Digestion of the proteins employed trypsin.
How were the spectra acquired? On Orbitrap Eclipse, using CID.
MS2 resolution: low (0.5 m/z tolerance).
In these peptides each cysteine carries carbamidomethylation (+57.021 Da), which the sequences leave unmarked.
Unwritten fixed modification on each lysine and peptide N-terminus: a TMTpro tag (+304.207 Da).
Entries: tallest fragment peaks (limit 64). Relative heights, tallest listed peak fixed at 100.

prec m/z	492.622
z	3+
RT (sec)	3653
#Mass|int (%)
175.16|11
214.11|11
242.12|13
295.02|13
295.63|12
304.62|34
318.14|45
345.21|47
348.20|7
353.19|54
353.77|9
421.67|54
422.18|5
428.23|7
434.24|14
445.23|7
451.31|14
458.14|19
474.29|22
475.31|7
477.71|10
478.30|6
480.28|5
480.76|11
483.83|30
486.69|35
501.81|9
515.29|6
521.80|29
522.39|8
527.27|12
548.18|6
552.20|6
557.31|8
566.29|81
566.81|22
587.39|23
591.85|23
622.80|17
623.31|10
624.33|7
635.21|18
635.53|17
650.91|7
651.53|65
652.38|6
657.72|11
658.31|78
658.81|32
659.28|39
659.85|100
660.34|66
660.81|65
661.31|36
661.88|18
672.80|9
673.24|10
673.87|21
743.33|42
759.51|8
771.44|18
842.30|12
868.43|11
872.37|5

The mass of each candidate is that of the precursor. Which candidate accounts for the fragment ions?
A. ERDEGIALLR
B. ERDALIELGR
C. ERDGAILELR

Choose B, ERDALIELGR. For the b and y ions, the match counts are 7 for A, 14 for B and 7 for C.

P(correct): 99%
Ions assigned: b7^2+ 566.29 | b9^2+ 651.53 | b3^2+ 353.19 | y3 345.21 | prec-18^3+ 486.69 | y9^2+ 521.80 | y5 587.39 | y4 474.29 | y7 771.44 | b8^2+ 622.80 | b1 434.24 | b2^2+ 295.63 | y2-18 214.11 | y1 175.16 | b6^2+ 501.81 | b7-18^2+ 557.31 | y4 isotope 475.31 | b5^2+ 445.23